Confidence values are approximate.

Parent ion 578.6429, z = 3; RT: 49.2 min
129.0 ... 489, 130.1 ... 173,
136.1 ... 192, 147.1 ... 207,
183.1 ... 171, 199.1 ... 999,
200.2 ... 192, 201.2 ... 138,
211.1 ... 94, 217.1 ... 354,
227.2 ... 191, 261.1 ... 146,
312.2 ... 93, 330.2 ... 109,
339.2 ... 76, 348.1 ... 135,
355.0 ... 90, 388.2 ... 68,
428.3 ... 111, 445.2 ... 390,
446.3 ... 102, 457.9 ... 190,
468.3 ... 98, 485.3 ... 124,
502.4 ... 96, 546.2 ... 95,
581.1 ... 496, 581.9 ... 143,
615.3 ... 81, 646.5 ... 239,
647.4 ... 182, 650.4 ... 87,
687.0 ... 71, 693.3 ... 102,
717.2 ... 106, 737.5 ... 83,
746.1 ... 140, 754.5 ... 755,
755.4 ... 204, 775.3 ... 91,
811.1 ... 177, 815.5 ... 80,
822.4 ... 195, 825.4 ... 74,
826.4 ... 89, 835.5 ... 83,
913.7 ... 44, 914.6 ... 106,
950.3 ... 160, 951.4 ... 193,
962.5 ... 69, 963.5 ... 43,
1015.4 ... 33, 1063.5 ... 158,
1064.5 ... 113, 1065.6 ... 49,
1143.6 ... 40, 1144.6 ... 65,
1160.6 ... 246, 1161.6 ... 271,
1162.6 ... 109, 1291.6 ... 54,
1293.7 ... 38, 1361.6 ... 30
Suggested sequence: IISEMPIKEFTPSNK (firm)
Theoretical neutral mass: 1732.9070 Da; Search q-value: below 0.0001; Precursor neutral mass: 1732.907 Da; Residues the ladder does not order: S3-E4, I7-K8
Fragment matches:
  129.0 y1-H2O
  147.1 y1
  199.1 a2
  227.2 b2
  261.1 y2
  330.2 y3-H2O
  348.1 y3
  428.3 y4-NH3
  445.2 y4
  446.3 y4 M+1
  546.2 y5
  581.1 y10 2+
  646.5 y11 2+
  693.3 y6
  737.5 b13 2+
  754.5 y13 2+
  811.1 y14 2+
  822.4 y7
  1063.5 y9
  1064.5 y9 M+1
  1143.6 y10-NH3
  1160.6 y10
  1291.6 y11

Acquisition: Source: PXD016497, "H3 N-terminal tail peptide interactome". This one is from Xenopus laevis. Experimental condition: material: egg extract; extract: biotinylated H3.3 N-terminal tail peptide pull-down, streptavidin beads. Protein digestion was performed with trypsin. Measured on Orbitrap Fusion (HCD). Fragment masses are of low resolution, good to about 0.5 m/z.